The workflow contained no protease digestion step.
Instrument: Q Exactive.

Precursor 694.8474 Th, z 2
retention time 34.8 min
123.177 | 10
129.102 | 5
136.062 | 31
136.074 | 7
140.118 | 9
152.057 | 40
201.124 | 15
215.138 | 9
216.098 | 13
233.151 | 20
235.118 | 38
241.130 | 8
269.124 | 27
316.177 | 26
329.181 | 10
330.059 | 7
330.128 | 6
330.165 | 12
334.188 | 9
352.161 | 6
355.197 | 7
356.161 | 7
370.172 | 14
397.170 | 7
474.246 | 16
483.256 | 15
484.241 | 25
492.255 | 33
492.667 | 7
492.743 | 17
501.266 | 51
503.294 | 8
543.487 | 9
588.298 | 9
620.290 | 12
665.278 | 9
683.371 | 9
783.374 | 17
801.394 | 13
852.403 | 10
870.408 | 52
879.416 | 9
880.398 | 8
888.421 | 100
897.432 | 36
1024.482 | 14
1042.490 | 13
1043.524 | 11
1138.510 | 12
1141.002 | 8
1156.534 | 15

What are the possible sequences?
  HPVGTPPDSPGNTL, 99%

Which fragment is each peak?
888.421 b9 | 870.408 b9-H2O | 501.266 y5 | 235.118 b2 | 897.432 y9 | 492.255 b5 | 269.124 int. PGN | 316.177 b3-H2O | 484.241 y5-NH3 | 233.151 y2 | 783.374 b8-H2O | 474.246 b5-H2O | 483.256 y5-H2O | 1156.534 b12 | 1024.482 b11-H2O | 370.172 int. PGNT | 801.394 b8 | 216.098 int. NT | 1042.490 b11 | 620.290 b13-H2O 2+ | 330.165 y3-NH3 | 1138.510 b12-H2O | 329.181 y3-H2O | 215.138 y2-H2O | 879.416 y9-H2O | 334.188 b3 | 588.298 y6 | 880.398 y9-NH3 | 397.170 int. PPDS | 355.197 int. PVGT

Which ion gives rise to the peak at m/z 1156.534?
Peak at m/z 1156.534, assigned b12: the first 12 residues (HPVGTPPDSPGN), charge 1+.

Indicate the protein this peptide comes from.
Phosphatidylinositol 5-phosphate 4-kinase type-2 alpha (PIP4K2A, P48426), residues 308 to 321.